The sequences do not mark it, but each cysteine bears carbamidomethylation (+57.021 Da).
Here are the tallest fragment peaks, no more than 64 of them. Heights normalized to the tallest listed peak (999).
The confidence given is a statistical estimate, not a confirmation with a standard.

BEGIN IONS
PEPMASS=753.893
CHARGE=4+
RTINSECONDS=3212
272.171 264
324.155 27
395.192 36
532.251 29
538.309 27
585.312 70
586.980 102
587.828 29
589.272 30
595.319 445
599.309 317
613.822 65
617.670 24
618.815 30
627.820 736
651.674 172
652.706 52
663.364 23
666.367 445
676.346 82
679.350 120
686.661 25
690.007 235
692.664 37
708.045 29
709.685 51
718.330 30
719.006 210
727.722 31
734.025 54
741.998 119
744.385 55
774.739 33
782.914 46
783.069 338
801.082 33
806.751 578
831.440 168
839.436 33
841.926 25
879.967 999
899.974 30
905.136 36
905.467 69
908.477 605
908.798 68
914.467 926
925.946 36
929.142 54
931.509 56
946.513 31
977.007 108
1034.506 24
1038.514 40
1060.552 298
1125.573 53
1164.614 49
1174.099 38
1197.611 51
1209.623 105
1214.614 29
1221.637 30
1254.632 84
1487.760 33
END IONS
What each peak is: y2 (272.171); internal-EPP (324.155); internal-PPAE (395.192); internal-PPAEH (532.251); b6 (538.309); y17^3 (586.980); internal-PPAEHG (589.272); y5 (595.319); b12^2 (599.309); b13-H2O^2 (618.815); b13^2 (627.820); y19^3 (651.674); b7 (666.367); b14^2 (676.346); y27^4 (679.350); y15^2 (782.914); y23^3 (783.069); b25^3 (806.751); y16^2 (831.440); y17^2 (879.967); b18^2 (899.974); y27^3 (905.467); y18^2 (908.477); b28^3 (914.467); y28^3 (929.142); b10 (931.509); y19^2 (977.007); b11 (1060.552); y22^2 (1125.573); y23^2 (1174.099); b12 (1197.611); b25^2 (1209.623); y12 (1214.614); b13 (1254.632)
Candidates:
* ARAPAAQPPAEHGPPPPRPAPGPAEPPEPR (0.90)
Intensity explained: 82%; Backbone bonds with an ion: 14 of 29; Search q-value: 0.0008; Precursor neutral mass: 3011.543 Da

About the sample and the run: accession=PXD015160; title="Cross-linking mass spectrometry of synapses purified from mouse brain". Taxon: Mus musculus. Recorded for this sample: material: hippocampal synaptosomes; treatment: DSSO cross-linking. The proteins had been digested by trypsin. Instrument = LTQ Orbitrap; fragmentation = CID.